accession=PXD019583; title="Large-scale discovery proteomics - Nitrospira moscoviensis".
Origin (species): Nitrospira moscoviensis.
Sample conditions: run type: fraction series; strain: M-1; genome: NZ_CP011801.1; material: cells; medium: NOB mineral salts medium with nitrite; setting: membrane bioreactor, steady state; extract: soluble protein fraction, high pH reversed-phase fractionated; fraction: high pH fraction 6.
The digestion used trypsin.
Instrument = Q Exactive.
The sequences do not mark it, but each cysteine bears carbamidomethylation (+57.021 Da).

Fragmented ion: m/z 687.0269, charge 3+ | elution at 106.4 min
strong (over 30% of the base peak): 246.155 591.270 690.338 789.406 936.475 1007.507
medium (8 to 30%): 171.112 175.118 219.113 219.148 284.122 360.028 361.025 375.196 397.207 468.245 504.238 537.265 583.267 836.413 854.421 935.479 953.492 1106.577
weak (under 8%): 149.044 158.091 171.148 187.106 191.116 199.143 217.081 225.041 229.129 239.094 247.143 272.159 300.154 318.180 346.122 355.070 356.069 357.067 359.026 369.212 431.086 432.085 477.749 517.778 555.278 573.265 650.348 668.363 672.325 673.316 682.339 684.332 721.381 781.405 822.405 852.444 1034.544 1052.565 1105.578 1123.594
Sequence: LGTPADIADVVAFVVSEEAR
Probability correct: 99%
Modifications: none; Chemical formula: C91H147N23O31; Calculated monoisotopic mass: 2058.0633 Da; Bonds covered: 16 of 19; Species: Nitrospira moscoviensis
Fragment assignments: 690.338 [y6], 591.270 [y5], 936.475 [y8], 789.406 [y7], 246.155 [y2], 1007.507 [y9], 504.238 [y4], 935.479 [b10-H2O], 175.118 [y1], 854.421 [b9], 375.196 [y3], 583.267 [internal-PADIAD], 836.413 [b9-H2O], 284.122 [internal-PAD], 219.148 [internal-FV-CO], 1106.577 [y10], 953.492 [b10], 219.113 [internal-AF], 537.265 [b6-H2O], 171.112 [b2], 468.245 [internal-PADIA], 397.207 [internal-PADI], 191.116 [internal-AF-CO], 650.348 [b7-H2O], 171.148 [internal-VV-CO], 318.180 [internal-VAF], 272.159 [b3], 1105.578 [b12-H2O], 247.143 [internal-FV], 1123.594 [b12], 1034.544 [b11-H2O], 187.106 [internal-VS], 217.081 [internal-SE], 199.143 [internal-VV], 1052.565 [b11], 158.091 [y1-NH3], 668.363 [b7], 346.122 [internal-SEE], 300.154 [internal-ADI], 369.212 [b4], 721.381 [b8-H2O], 573.265 [y5-H2O], 555.278 [b6], 673.316 [y6-NH3], 229.129 [y2-NH3], 672.325 [y6-H2O]